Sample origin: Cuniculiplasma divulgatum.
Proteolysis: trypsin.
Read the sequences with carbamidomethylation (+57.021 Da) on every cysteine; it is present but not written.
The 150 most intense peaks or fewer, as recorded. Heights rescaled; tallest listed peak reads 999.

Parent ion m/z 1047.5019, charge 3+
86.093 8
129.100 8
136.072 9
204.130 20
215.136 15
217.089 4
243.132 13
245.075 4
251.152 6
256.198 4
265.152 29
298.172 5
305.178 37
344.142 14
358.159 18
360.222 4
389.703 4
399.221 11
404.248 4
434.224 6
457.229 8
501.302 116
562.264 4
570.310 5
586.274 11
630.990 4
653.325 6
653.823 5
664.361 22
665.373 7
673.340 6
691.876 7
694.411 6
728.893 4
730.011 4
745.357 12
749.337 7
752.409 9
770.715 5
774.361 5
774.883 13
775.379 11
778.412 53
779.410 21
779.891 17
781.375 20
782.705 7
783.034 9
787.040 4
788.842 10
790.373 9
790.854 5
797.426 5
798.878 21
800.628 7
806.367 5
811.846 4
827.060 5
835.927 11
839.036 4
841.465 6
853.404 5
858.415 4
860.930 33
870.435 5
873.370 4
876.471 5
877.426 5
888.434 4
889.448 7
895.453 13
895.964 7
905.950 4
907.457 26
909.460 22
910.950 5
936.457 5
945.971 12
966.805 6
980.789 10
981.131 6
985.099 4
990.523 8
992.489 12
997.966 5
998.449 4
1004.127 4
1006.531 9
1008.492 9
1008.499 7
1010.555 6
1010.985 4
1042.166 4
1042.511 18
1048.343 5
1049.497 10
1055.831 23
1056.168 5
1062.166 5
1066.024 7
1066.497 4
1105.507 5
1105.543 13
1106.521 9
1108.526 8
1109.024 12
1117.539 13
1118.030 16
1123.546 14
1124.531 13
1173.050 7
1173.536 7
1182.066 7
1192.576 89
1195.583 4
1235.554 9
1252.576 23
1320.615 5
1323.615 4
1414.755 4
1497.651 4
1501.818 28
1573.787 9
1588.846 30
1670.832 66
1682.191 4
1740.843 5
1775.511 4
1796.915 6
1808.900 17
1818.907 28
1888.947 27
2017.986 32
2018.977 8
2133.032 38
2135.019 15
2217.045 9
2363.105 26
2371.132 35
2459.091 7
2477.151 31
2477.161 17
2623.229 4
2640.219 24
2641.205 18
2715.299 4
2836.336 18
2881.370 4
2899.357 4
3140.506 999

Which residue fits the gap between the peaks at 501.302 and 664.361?
The distance between the peaks is 163.059, which fits the residue mass of tyrosine (Y), 163.063.

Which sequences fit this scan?
LEDLDYKPKPIDENFAEDTENYPVTGK
Reliability: 99%

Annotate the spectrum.
204.130 = y2, 305.178 = y3, 404.248 = y4, 501.302 = y5, 251.152 = y5^2, 664.361 = y6, 778.412 = y7, 389.703 = y7^2, 907.457 = y8, 1008.499 = y9, 1123.546 = y10, 562.264 = y10^2, 1252.576 = y11, 1323.615 = y12, 966.805 = y25^3, 243.132 = b2, 358.159 = b3, 586.274 = b5, 749.337 = b6, 877.426 = b7, 1670.832 = b14, 835.927 = b14^2, 909.460 = b15^2, 1888.947 = b16, 2017.986 = b17, 2133.032 = b18, 1117.539 = b19^2, 2363.105 = b20, 1182.066 = b20^2, 2477.151 = b21, 2640.219 = b22, 1320.615 = b22^2, 2836.336 = b24, 889.448 = y8-18, 1105.507 = y10-18, 1106.521 = y10-17, 1235.554 = y11-17, 1010.985 = y18-18^2, 2881.370 = y25-17, 936.457 = b16-17^2, 2217.045 = b19-17, 1108.526 = b19-18^2, 1109.024 = b19-17^2, 1173.050 = b20-18^2, 1173.536 = b20-17^2, 2459.091 = b21-18, 2623.229 = b22-17, 215.136 = a2, 3140.506 = p, 779.410 = y7+i, 2018.977 = b17+i, 2641.205 = b22+i